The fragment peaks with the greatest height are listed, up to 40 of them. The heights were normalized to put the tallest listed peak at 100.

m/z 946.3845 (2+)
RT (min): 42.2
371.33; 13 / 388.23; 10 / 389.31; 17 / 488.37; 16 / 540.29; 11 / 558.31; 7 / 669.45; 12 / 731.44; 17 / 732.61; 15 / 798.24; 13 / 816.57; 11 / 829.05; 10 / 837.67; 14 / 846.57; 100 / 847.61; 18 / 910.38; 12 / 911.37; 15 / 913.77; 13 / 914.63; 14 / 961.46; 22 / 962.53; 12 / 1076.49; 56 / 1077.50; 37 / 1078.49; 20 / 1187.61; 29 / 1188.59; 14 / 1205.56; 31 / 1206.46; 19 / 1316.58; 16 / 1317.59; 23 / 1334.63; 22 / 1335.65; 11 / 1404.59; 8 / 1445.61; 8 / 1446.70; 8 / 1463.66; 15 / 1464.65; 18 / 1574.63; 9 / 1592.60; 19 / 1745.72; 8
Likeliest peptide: SIVEEEEDDDY(ph)VELK [99%]
PTMs: phosphorylation on Y11 | Elemental formula: C77H119N16O37P | Theoretical neutral mass: 1890.7660 Da | Precursor error: -6.1 ppm | Explained intensity: 77% | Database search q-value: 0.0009 | Source protein: Lipopolysaccharide-responsive and beige-like anchor protein (LRBA, P50851) | Location: 1100-1114 | Stretches of unproven order: S1-V3, E13-L14
Peaks accounted for: 371.33 (y3-H2O); 389.31 (y3); 488.37 (y4); 540.29 (b5-H2O); 558.31 (b5); 669.45 (b6-H2O); 731.44 (y5); 816.57 (b7); 846.57 (y6 or y13 2+); 961.46 (y7); 962.53 (y7 isotope); 1076.49 (y8); 1077.50 (y8 isotope); 1187.61 (y9-H2O); 1188.59 (y9-H2O isotope); 1205.56 (y9); 1206.46 (y9 isotope); 1316.58 (y10-H2O); 1317.59 (y10-NH3); 1334.63 (y10); 1335.65 (y10 isotope); 1404.59 (b11); 1445.61 (y11-H2O); 1446.70 (y11-H2O isotope); 1463.66 (y11); 1574.63 (y12-H2O); 1592.60 (y12); 1745.72 (b14)

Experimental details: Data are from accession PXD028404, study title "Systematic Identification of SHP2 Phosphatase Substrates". This sample is of Homo sapiens origin. Recorded for this sample: strain: HEK293 SHP2 knockout; material: cells; genotype: SHP2 C459S/D425A substrate-trapping mutant; treatment: EGF; extract: global, PT66 phosphotyrosine antibody and PolyMAC enrichment. The proteins had been digested by trypsin. Fragmentation was carried out by CID, with LTQ Orbitrap Velos as the instrument. Fragments were measured at unit resolution, so match them within 0.5 m/z.